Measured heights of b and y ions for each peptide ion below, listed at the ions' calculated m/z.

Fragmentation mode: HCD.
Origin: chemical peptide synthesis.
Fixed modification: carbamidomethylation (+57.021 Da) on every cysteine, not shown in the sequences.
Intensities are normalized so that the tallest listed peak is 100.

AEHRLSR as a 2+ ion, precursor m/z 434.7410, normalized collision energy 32
175.119	33	y1
201.087	4	b2
262.151	5	y2
266.172	1	y4++
334.701	100	y5++
338.146	5	b3
375.235	11	y3
399.222	3	y6++
494.247	4	b4
607.331	2	b5
694.363	6	b6

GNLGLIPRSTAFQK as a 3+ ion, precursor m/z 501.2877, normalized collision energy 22
147.113	2	y1
172.072	21	b2
275.171	1	y2
285.156	7	b3
342.177	1	b4
419.233	3	y7++
455.261	1	b5
467.759	20	y8++
493.277	1	y4
524.301	35	y9++
580.843	27	y10++
609.354	100	y11++
614.346	1	b12++
665.896	40	y12++
934.510	1	y8

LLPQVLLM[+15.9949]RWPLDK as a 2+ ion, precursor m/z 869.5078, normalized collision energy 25
147.113	4	y1
227.175	3	b2
262.140	4	y2
452.287	1	b4
472.277	11	y4
551.355	4	b5
633.873	1	b10++
658.356	2	y5
664.439	3	b6
682.400	2	b11++
738.942	1	b12++
756.424	100	y12++
777.523	1	b7
796.455	4	b13++
812.966	3	y13++
814.457	2	y6
924.559	1	b8
961.492	2	y7
1074.576	3	y8
1080.660	2	b9
1187.661	5	y9
1266.739	7	b10
1286.729	2	y10
1414.787	1	y11
1476.876	2	b12
1511.840	3	y12
1591.903	3	b13

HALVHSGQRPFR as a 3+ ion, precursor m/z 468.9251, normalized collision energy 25
175.119	4	y1
209.103	37	b2
279.661	2	b5++
322.187	4	y2
419.240	2	y3
421.256	4	b4
424.230	5	y7++
492.760	12	y8++
493.768	2	b9++
542.294	25	y9++
598.836	100	y10++
615.828	4	b11++
634.355	75	y11++